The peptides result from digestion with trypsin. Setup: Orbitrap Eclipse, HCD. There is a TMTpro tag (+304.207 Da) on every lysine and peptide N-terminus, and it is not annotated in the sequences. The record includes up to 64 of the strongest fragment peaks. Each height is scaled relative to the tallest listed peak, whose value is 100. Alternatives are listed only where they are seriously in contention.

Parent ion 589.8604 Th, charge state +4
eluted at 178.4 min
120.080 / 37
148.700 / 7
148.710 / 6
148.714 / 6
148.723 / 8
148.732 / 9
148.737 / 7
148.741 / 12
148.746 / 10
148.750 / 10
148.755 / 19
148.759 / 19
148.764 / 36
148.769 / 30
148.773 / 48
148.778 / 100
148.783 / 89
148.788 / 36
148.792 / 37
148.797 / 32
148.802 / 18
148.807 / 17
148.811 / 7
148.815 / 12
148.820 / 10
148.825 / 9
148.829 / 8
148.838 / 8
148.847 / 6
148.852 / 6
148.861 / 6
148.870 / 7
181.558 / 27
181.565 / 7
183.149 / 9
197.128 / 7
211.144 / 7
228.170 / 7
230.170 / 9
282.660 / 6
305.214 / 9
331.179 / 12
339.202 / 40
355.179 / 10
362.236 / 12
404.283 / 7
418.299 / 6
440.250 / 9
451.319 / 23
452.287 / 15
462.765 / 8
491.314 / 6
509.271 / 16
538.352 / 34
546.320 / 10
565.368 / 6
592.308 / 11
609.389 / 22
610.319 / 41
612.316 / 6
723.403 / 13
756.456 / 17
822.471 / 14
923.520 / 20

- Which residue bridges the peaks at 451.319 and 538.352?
  That is a gap of 87.033, so it matches serine (S) (residue mass 87.032).

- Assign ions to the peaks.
  b3 (610.319), internal PLQ (339.202), imm F (120.080), y2 (538.352), y1 (451.319), y3 (609.389), b6 (923.520), y4 (756.456), b2 (509.271), internal PLQL (452.287), b5 (822.471), b4 (723.403), b1 (362.236), b3-H2O (592.308), b3-CH4SO (546.320), internal TPLQ (440.250), tag ion (305.214), internal PLQLL (565.368)

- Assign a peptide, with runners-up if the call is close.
  GM(ox)TLVTPLQLLLFASK 0.99